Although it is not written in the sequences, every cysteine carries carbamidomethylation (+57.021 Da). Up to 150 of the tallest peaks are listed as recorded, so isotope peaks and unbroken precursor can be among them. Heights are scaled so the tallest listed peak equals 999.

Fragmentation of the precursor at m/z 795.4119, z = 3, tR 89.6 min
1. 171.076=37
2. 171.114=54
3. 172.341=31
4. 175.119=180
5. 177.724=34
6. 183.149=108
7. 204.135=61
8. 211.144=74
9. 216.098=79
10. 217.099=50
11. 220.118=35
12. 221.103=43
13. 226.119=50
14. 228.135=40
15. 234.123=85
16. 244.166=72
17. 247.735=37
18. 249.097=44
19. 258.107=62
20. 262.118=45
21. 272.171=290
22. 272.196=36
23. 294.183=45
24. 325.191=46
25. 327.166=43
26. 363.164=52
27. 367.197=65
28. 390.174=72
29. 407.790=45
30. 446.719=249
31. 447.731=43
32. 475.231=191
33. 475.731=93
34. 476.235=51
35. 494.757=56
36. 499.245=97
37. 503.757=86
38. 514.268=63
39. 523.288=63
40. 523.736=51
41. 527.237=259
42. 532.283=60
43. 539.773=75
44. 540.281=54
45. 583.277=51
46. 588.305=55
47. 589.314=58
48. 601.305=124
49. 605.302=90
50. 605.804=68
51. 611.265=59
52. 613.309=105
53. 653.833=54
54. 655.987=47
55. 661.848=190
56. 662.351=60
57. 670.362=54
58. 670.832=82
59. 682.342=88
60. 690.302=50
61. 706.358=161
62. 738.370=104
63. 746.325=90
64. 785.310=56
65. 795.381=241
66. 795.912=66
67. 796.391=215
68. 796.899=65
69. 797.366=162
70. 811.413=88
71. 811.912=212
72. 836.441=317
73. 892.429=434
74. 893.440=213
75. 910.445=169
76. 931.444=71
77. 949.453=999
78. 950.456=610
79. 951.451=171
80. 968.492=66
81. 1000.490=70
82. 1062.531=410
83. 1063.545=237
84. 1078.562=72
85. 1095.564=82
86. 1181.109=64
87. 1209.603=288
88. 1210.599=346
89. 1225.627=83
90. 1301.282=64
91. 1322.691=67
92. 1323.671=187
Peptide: NFQHPLVSTANLIGPGHSFYGK
Probability correct: 0.99
Close rivals: none
Formula: C110H162N30O30; Mass error: +2.7 ppm; Explained intensity: 59%; From protein: Zinc finger homeobox protein 3 (ZFHX3, Q15911); Organism: Homo sapiens; Observed mass: 2383.214 Da; Order taken from the database: N1-F2, P5-V7, S8-A10, P15-G16, G21-K22
Matched peaks:
mz,ion
204.135,y2
367.197,y3
514.268,y4
601.305,y5
738.370,y6
892.429,y8
446.719,y8²⁺
949.453,y9
475.231,y9²⁺
1062.531,y10
588.305,y11²⁺
262.118,b2
390.174,b3
527.237,b4
836.441,b7
1095.564,b10
1209.603,b11
605.302,b11²⁺
1322.691,b12
661.848,b12²⁺
583.277,y5-H2O
931.444,y9-H2O
503.757,b9-H2O²⁺
539.773,b10-NH3²⁺
234.123,a2
499.245,a4
171.114,int IG
183.149,int PL-CO
211.144,int PL
228.135,int NL
475.731,y9²⁺ M+1
476.235,y9²⁺ M+2
605.804,b11²⁺ M+1
662.351,b12²⁺ M+1
893.440,y8 M+1
950.456,y9 M+1
951.451,y9 M+2
1210.599,b11 M+1

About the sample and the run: The sample was obtained from Homo sapiens. Enzyme used for proteolysis: trypsin. Precursors were fragmented using HCD.